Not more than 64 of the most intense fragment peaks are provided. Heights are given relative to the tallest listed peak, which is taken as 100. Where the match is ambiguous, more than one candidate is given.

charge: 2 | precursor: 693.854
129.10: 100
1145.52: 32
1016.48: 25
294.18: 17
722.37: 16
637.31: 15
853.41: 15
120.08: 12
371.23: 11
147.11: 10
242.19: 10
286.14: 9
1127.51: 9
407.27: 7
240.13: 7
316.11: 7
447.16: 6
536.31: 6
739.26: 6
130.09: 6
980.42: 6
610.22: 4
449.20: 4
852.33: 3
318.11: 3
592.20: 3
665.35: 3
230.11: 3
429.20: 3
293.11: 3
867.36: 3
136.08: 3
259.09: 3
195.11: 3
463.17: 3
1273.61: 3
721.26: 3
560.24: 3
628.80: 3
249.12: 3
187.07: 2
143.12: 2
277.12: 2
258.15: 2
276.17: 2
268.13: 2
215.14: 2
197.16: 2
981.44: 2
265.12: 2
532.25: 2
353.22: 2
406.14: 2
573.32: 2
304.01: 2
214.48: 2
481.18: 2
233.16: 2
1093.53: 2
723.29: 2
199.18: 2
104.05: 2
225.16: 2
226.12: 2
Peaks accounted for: 129.10 -> y1-H2O, 1145.52 -> y9, 1016.48 -> y8, 294.18 -> y2, 722.37 -> y6, 637.31 -> y10^2+, 853.41 -> y7, 120.08 -> imm F, 371.23 -> b3, 147.11 -> y1, 242.19 -> b2, 1127.51 -> y9-H2O, 407.27 -> y3, 240.13 -> int. KE-H2O, 316.11 -> int. GEE, 447.16 -> int. MGEE, 536.31 -> y4, 130.09 -> y1-NH3, 318.11 -> int. MGE, 665.35 -> y5, 429.20 -> int. GEEI, 293.11 -> int. EY, 136.08 -> imm Y, 259.09 -> int. EE, 1273.61 -> y10, 187.07 -> int. GE, 258.15 -> int. KE, 276.17 -> y2-H2O, 265.12 -> int. EY-CO, 353.22 -> b3-H2O, 481.18 -> int. EYMG, 104.05 -> imm M, 225.16 -> b2-NH3
Proposed peptides:
1) IKEYMGEEIFK (0.99)
Theoretical neutral mass: 1385.6901 Da
Taxon: Helicobacter cinaedi
Precursor neutral mass: 1385.693 Da

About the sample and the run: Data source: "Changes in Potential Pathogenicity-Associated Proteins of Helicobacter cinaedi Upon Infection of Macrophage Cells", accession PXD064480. Source species: Helicobacter cinaedi CCUG 18818 = ATCC BAA-847. The sample: strain: ATCC BAA-847. Digestion: trypsin. Run on Q Exactive HF.